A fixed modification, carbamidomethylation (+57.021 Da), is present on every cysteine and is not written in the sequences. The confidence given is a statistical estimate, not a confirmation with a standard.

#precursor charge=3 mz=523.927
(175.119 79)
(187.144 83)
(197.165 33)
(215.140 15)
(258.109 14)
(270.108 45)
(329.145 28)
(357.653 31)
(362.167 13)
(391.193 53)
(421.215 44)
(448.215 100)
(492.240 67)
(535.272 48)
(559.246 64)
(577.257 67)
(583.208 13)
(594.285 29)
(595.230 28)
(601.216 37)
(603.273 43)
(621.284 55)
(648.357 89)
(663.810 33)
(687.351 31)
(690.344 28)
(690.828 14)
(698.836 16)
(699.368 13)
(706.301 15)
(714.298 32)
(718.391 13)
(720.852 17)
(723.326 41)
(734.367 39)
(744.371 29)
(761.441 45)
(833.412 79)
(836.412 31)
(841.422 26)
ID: KLAEQELIETSER and an aluminium ion in place of three protons (+23.958 Da), position not fixed by the fragments
Match confidence: 90%
Peak annotations:
(175.119 79) y1
(187.144 83) ?
(197.165 33) ?
(215.140 15) ?
(258.109 14) int QE
(270.108 45) ?
(329.145 28) ?
(357.653 31) ?
(362.167 13) b6²⁺
(391.193 53) y3
(421.215 44) ?
(448.215 100) b4-H2O
(492.240 67) y4
(535.272 48) ?
(559.246 64) ?
(577.257 67) b5-NH3
(583.208 13) ?
(594.285 29) b5
(595.230 28) ?
(601.216 37) ?
(603.273 43) y5-H2O
(621.284 55) y5
(648.357 89) ?
(663.810 33) ?
(687.351 31) ?
(690.344 28) ?
(690.828 14) ?
(698.836 16) ?
(699.368 13) ?
(706.301 15) b6-NH3
(714.298 32) ?
(718.391 13) ?
(720.852 17) ?
(723.326 41) b6
(734.367 39) y6
(744.371 29) ?
(761.441 45) ?
(833.412 79) ?
(836.412 31) b7
(841.422 26) ?

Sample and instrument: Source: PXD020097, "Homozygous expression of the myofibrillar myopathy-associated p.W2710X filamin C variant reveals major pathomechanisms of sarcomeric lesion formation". Sample origin: Mus musculus. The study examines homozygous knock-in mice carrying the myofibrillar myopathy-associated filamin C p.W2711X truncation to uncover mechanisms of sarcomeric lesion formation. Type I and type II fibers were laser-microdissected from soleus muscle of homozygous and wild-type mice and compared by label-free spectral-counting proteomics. Sample details: material: soleus muscle fiber sarcoplasm, laser-microdissected; extract: tryptic digest. The digesting enzyme was trypsin. These spectra were measured on Q Exactive.